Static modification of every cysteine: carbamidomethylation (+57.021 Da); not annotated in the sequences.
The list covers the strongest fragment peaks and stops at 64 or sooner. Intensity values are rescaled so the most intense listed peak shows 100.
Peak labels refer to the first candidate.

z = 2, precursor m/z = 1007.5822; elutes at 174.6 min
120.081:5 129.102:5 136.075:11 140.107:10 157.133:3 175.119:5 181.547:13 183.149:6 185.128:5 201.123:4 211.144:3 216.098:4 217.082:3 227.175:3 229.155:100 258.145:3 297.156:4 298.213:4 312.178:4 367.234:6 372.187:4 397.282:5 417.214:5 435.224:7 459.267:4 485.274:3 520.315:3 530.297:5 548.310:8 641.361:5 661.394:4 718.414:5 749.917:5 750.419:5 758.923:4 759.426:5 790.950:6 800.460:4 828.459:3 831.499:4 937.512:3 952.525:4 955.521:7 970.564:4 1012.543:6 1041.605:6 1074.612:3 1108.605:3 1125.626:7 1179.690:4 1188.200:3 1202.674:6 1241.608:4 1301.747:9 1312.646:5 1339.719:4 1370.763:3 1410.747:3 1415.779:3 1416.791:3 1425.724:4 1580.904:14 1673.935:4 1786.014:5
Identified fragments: 229.155: y2 | 136.075: immonium Y | 1301.747: b12 | 548.310: b5 | 435.224: b4 | 367.234: int. VGIP | 1202.674: b11 | 417.214: b4-H2O | 750.419: b14-H2O 2+ iso1 | 397.282: int. LLGL | 749.917: b14-H2O 2+ | 530.297: b5-H2O | 185.128: b2 | 759.426: b14 2+ iso1 | 718.414: b7 | 1786.014: b17 | 661.394: b6 | 201.123: int. SL | 216.098: int. NT | 758.923: b14 2+ | 372.187: int. KDQ | 831.499: b8 | 520.315: a5 | 485.274: int. LKDQ | 1074.612: b10 | 1416.791: b13 iso1 | 211.144: y2-H2O | 227.175: int. LL | 157.133: a2 | 258.145: int. TVG | 1415.779: b13 | 828.459: b16-NH3 2+
Interpretation: IAYSLLGLKDQVNTVGIPI
Chance of being right: 99%
Close rivals: -
Precursor mass error: -0.6 ppm | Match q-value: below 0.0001 | Protein match: Ephrin type-A receptor 2 (EPHA2, P29317) | Protein positions: 958-976 | Taxon: Homo sapiens | Precursor neutral mass: 2013.150 Da

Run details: Species listed for the study: Escherichia coli and Homo sapiens. Sample conditions: strain: A549; material: cells; treatment: 4% formaldehyde fixation; dose: 1 mM labeling reagent; time: 30 min labeling; medium: Ham's F-12K with 10% FBS. Enzyme used for proteolysis: trypsin. For these measurements the instrument was Orbitrap Eclipse and fragmentation was done by HCD.